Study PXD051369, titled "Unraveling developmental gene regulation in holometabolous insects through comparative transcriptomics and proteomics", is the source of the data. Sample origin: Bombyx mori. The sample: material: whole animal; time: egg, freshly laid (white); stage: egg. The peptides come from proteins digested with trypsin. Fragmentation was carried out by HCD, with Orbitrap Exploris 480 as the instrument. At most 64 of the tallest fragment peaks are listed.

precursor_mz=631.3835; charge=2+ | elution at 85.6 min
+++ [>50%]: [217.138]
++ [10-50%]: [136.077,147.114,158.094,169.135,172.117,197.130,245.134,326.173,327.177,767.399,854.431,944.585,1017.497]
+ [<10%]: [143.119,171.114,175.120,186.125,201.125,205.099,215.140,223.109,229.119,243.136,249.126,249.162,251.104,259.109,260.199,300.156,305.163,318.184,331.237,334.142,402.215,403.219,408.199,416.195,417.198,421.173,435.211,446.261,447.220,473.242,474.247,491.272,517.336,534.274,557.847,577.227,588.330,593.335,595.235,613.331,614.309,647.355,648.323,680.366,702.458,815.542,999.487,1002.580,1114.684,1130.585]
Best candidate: FGIEIK[Carbamidomethyl]SGLIK
Certainty: about even
Matched peaks: [(147.114, "y1"), (260.199, "y2"), (517.336, "y5"), (702.458, "y6"), (815.542, "y7"), (944.585, "y8"), (1114.684, "y10"), (557.847, "y10++"), (205.099, "b2"), (318.184, "b3"), (1002.580, "b9")]